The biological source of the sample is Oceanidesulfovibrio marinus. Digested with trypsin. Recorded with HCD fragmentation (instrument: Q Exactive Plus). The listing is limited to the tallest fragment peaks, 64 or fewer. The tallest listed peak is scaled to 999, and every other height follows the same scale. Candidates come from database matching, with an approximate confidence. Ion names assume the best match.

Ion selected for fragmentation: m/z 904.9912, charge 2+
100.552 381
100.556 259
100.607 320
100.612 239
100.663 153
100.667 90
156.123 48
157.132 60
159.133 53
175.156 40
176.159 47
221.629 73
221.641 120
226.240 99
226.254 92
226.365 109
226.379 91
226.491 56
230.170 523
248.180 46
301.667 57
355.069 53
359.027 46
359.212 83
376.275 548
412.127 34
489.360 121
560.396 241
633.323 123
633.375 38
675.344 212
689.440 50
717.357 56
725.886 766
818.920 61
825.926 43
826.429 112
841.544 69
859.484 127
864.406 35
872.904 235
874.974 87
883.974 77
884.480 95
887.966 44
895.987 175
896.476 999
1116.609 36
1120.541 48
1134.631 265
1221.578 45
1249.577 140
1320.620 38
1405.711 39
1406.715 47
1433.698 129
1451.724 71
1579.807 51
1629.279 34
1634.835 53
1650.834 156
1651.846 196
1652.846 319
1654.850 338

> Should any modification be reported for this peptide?
Yes, this peptide carries a TMT 6/10/11-plex tag on the N-terminus, carbamidomethylation on C2 and a TMT 6/10/11-plex tag on K11.

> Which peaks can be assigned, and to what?
* 230.170 = tag ion
* 359.212 = b1
* 376.275 = y1
* 489.360 = y2
* 560.396 = y3
* 675.344 = b3
* 689.440 = y4
* 717.357 = b10++
* 725.886 = y10++
* 895.987 = precursor-H2O++
* 896.476 = precursor-NH3++
* 1120.541 = b7
* 1134.631 = y8
* 1221.578 = a8
* 1249.577 = b8
* 1320.620 = b9
* 1405.711 = a10
* 1406.715 = a10 isotope
* 1433.698 = b10

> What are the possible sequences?
- (tmt)-EC(cam)RPAYNEALK(tmt), probability 0.99